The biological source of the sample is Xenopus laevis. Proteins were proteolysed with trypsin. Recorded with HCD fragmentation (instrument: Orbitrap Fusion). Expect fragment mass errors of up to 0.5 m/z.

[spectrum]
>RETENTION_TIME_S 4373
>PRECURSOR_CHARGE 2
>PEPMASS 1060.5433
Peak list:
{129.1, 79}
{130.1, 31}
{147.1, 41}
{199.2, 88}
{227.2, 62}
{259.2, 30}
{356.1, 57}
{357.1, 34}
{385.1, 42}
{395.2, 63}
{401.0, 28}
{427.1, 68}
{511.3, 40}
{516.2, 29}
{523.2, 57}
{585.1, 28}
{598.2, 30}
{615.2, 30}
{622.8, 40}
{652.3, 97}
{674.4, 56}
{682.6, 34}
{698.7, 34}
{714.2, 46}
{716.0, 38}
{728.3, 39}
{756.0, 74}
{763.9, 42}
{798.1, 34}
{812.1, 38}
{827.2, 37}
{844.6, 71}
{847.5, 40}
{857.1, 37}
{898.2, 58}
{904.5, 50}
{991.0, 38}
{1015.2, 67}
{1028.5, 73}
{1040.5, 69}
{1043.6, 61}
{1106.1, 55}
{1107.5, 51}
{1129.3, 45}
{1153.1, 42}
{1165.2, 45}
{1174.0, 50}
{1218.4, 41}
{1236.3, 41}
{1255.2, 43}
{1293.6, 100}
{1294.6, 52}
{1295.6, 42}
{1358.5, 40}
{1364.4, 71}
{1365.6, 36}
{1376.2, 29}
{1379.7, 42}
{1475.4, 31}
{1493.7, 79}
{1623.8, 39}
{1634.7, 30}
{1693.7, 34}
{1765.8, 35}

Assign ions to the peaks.
y1 +K: 147.1
y3 +FT: 395.2
y4 +K: 523.2
y5 +E: 652.3
y9: 1107.5
y11 +GE: 1293.6
y12 +A: 1364.4
y13 +E: 1493.7
y14++ +E: 812.1
y15 +A: 1693.7
y15++: 847.5
b3 +LLE: 356.1
b4 +A: 427.1
b8: 827.2
y1-H2O: 129.1
a2: 199.2
a7: 728.3
y11 13C: 1294.6
y12 13C: 1365.6

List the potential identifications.
LLEAAEEAGEVENIEKFTK
How sure: secure